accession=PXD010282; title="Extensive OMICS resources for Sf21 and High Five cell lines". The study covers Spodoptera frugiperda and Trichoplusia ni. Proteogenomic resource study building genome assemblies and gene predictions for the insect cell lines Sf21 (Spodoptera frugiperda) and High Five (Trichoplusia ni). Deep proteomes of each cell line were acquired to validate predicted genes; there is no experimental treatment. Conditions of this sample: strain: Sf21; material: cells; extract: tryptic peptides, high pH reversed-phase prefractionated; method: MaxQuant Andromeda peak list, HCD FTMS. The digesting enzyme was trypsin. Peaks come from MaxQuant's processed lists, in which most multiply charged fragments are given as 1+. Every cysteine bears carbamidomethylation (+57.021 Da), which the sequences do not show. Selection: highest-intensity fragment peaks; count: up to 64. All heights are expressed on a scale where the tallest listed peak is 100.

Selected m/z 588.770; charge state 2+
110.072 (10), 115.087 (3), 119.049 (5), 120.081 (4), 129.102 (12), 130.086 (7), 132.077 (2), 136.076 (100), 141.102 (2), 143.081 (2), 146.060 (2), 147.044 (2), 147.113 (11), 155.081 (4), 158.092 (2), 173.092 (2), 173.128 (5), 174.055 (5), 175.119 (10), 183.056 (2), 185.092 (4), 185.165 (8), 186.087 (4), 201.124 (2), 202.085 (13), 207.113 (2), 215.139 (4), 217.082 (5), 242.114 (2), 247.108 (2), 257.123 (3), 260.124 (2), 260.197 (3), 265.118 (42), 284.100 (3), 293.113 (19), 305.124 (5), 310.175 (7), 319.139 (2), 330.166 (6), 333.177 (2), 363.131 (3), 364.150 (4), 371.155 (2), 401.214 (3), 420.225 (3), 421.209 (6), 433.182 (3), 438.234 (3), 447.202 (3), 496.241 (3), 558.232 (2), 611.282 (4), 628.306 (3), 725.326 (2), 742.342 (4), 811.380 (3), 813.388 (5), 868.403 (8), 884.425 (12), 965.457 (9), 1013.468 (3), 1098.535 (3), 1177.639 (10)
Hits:
#1 YEAANW(+3.99)QYK (probable, 90%)
Modified residues: oxidation to kynurenine on W6 | Molecular formula: C54H73N13O17 | Calculated monoisotopic mass: 1175.5247 Da
Matched peaks: 147.113 [y1 +K], 310.175 [y2 +Y], 438.234 [y3 +Q], 628.306 [y4 +W(+3.99)], 813.388 [y6 +AN], 884.425 [y7 +A], 1013.468 [y8 +E], 293.113 [b2 +YE], 364.150 [b3 +A], 129.102 [y1-H2O], 130.086 [y1-NH3], 420.225 [y3-H2O], 421.209 [y3-NH3], 611.282 [y4-NH3], 725.326 [y5-NH3], 265.118 [a2], 115.087 [int. AA-CO], 143.081 [int. AA], 158.092 [int. AN-CO], 186.087 [int. AN], 257.123 [int. AAN], 305.124 [int. NW(+3.99)], 319.139 [int. W(+3.99)Q], 433.182 [int. NW(+3.99)Q], 447.202 [int. AANW(+3.99)], 136.076 [Y immonium]